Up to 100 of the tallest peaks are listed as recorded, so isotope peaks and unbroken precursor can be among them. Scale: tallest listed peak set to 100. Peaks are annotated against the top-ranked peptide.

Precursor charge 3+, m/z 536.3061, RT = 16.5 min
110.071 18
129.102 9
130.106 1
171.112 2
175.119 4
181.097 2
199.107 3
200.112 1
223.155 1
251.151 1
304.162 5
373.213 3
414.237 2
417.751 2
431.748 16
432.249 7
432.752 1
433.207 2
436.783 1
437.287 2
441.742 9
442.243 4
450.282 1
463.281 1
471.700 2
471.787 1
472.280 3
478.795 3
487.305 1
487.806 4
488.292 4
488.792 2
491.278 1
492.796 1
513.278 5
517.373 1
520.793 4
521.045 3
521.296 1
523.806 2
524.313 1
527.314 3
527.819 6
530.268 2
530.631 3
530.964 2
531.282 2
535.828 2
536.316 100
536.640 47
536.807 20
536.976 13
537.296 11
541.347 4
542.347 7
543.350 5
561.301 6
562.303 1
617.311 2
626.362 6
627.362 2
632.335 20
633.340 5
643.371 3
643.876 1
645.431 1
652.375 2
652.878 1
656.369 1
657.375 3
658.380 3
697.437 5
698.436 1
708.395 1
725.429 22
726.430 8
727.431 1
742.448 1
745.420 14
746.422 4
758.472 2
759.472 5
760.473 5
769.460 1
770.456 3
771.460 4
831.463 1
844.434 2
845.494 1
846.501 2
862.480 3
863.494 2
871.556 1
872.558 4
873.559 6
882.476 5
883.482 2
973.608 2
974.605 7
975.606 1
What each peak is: 175.119 -> y1 +R, 304.162 -> y2 +E, 433.207 -> y3 +E, 561.301 -> y4 +K, 632.335 -> y5 +A, 745.420 -> y6 +L, 373.213 -> y6 2+, 882.476 -> y7 +H, 441.742 -> y7 2+, 491.278 -> y8 2+ +V, 513.278 -> b4, 626.362 -> b5 +L, 725.429 -> b6 +V, 862.480 -> b7 +H, 431.748 -> b7 2+, 488.292 -> b8 2+ +L, 523.806 -> b9 2+ +A, 652.375 -> b11 2+ +KE, 643.371 -> b11-H2O 2+, 697.437 -> a6, 530.631 -> precursor-NH3 3+, 223.155 -> int(HL-CO), 251.151 -> int(HL), 450.282 -> int(HLAK), 110.071 -> immonium H, 432.249 -> b7 2+ isotope, 432.752 -> b7 2+ 2nd isotope, 442.243 -> y7 2+ isotope, 488.792 -> b8 2+ isotope, 530.964 -> precursor-NH3 3+ isotope, 562.303 -> y4 isotope, 627.362 -> b5 isotope, 633.340 -> y5 isotope, 643.876 -> b11-H2O 2+ isotope, 652.878 -> b11 2+ isotope, 698.436 -> a6 isotope, 726.430 -> b6 isotope, 727.431 -> b6 2nd isotope, 746.422 -> y6 isotope, 883.482 -> y7 isotope
First choice: RINELVHLAKEER [99%]
Chemical formula: C69H119N23O21 | Precursor error: +0.9 ppm | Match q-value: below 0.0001 | Order not fixed by the main ion series: R1-E4
Probably co-isolated: DGKLDPVIGR (2+), giving 414.237 -> b4, 541.347 -> y5, 656.369 -> y6, 769.460 -> y7

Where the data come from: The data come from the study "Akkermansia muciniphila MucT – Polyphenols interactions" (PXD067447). Species: Akkermansia muciniphila ATCC BAA-835. The sample: strain: MucT (ATCC BAA-835); material: cells; medium: basal medium; treatment: vehicle control; time: 21 h. Protein cleavage by trypsin. MS/MS on Orbitrap Exploris 480, fragmentation by HCD.